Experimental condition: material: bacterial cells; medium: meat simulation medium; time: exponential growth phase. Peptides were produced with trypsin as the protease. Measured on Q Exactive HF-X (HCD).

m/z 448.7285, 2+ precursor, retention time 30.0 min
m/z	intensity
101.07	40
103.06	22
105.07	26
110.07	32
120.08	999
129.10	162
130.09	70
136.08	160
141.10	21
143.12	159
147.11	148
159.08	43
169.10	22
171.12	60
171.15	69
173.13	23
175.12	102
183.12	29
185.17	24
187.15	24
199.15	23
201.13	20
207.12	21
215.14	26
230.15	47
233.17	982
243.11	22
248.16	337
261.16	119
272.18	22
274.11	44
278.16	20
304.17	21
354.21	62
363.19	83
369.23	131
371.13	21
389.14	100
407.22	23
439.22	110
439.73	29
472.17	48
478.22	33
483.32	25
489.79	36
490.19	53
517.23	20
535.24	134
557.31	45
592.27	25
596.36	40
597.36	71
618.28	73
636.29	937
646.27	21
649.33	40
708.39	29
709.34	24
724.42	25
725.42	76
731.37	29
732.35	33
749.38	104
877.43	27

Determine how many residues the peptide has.
Length: 8 residues.

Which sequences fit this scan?
FITGDDTK
Estimated probability: 0.99

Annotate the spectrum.
120.08: imm. F; 129.10: y1-H2O; 130.09: y1-NH3; 147.11: y1; 159.08: internal TG; 187.15: internal IT-CO; 215.14: internal IT; 230.15: y2-H2O; 233.17: a2; 248.16: y2; 261.16: b2; 274.11: internal TGD; 363.19: y3; 389.14: internal TGDD; 478.22: y4; 517.23: y5-H2O; 535.24: y5; 618.28: y6-H2O; 636.29: y6; 731.37: y7-H2O; 732.35: y7-NH3; 749.38: y7

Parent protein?
Sugar ABC transporter substrate-binding protein (MX635_02780, A0A4R9CL12, Carnobacterium divergens), residues 92 to 99 (shared; other genes: 1).

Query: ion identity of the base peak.
The signal at m/z 120.08 corresponds to imm. F, namely the immonium ion of phenylalanine.

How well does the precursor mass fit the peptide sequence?
The calculated value is m/z 448.7216, and the resulting error is +15.3 ppm.

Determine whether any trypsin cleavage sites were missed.
None present.